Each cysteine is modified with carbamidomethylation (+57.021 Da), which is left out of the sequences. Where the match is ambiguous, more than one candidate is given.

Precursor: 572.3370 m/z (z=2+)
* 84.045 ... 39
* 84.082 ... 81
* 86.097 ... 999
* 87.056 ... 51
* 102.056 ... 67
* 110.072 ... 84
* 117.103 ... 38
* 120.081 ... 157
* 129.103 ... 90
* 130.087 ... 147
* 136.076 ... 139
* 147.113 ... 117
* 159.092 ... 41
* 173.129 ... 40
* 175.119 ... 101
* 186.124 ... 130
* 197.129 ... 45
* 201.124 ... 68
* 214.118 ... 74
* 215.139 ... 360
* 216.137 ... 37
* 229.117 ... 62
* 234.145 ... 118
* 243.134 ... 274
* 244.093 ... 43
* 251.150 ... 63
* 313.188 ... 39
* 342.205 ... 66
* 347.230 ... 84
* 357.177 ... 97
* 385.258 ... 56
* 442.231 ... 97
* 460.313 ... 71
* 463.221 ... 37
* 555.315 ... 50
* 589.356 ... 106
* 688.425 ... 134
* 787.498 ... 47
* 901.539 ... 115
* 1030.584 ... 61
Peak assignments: 84.045 imm. E-H2O; 84.082 imm. K-NH3; 86.097 imm. L/I; 87.056 imm. N; 102.056 imm. E; 129.103 y1-H2O; 130.087 y1-NH3; 147.113 y1; 173.129 LS-CO internal; 186.124 NV-CO internal; 201.124 LS internal; 214.118 NV internal; 215.139 a2; 216.137 y2-H2O; 229.117 VE internal; 234.145 y2; 243.134 b2; 244.093 EN internal; 313.188 NVV internal; 342.205 VEL internal; 347.230 y3; 357.177 b3; 442.231 ENVV internal; 460.313 y4; 555.315 b5; 589.356 y5; 688.425 y6; 787.498 y7; 901.539 y8; 1030.584 y9
Hits:
#1 IENVVELLSK, confident
Chemical formula: C51H90N12O17; Calculated monoisotopic mass: 1142.6547 Da; Matched intensity: 83%; Bond coverage: 9 of 9; Species: Caenorhabditis elegans

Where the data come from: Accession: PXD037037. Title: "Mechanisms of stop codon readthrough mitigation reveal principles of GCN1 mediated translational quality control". Species in the dataset: Caenorhabditis elegans and Homo sapiens. The digesting enzyme was trypsin. These are HCD spectra acquired on Q Exactive HF.